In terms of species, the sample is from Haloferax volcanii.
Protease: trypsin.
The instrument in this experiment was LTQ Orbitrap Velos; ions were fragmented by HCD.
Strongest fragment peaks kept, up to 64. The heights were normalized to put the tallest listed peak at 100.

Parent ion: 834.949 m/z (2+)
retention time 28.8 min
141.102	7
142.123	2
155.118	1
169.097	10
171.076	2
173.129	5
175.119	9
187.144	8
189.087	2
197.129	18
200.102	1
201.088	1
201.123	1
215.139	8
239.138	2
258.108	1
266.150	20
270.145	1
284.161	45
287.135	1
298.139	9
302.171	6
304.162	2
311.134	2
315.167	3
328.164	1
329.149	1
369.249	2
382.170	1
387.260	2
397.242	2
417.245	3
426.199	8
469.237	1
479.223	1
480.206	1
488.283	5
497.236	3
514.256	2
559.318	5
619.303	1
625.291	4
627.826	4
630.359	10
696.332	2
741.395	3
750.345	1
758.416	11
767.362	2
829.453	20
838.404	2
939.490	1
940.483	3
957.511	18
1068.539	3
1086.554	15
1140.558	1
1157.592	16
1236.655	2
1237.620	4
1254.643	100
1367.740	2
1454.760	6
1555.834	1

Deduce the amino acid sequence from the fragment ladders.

A neutral mass of 1667.883 Da follows from the precursor at m/z 834.949 with charge 2+.

y fragments, read from the C-terminus, starting with one water and one proton (19.018):
y1 175.119: +156.101 = R
y2 304.162: +129.043 = E
y3 417.245: +113.083 = L/I
y4 488.283: +71.038 = A
y5 559.318: +71.035 = A
y6 630.359: +71.041 = A
y7 758.416: +128.057 = Q
y8 829.453: +71.037 = A
y9 957.511: +128.058 = Q
y10 1086.554: +129.043 = E
y11 1157.592: +71.038 = A
y12 1254.643: +97.051 = P
y14 1454.760: +200.117 = maybe L/I + S, or T + V; order not shown
Delta (MH+ - last y): 214.13 = maybe L/I + T; order not shown

Here is the b series, read from the N-terminus and starting from a proton (1.007):
b2 215.139: +214.132 = maybe L/I + T; order not shown
b3 302.171: +87.032 = S

The complement of y 1254.643 lies 113.08 from b 302.171: L/I

So far the sequence reads [214.132]SLPAEQAQAAALER, with masses in place of the unread parts. Leu and Ile weigh the same, so both are written L.

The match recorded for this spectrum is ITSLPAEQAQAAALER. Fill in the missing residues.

214.132: IT, 214.132 by calculation
The peptide's calculated mass is 1667.884 Da.

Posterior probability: 99%
Explained peaks:
175.12,y_1
304.16,y_2
417.25,y_3
488.28,y_4
559.32,y_5
630.36,y_6
758.42,y_7
829.45,y_8
957.51,y_9
1086.55,y_10
1157.59,y_11
1254.64,y_12
627.83,y_12²⁺
1454.76,y_14
215.14,b_2
302.17,b_3
287.14,y_2-NH3
741.40,y_7-NH3
940.48,y_9-NH3
1068.54,y_10-H2O
1140.56,y_11-NH3
1237.62,y_12-NH3
197.13,b_2-H2O
284.16,b_3-H2O
397.24,b_4-H2O
187.14,a_2
141.10,internal-PA-CO
169.10,internal-PA
171.08,internal-TS-H2O
173.13,internal-SL-CO
189.09,internal-TS
200.10,internal-QA
201.09,internal-AE
201.12,internal-SL
258.11,internal-EQ
298.14,internal-PAE
328.16,internal-QAQ
426.20,internal-PAEQ
497.24,internal-PAEQA
625.29,internal-PAEQAQ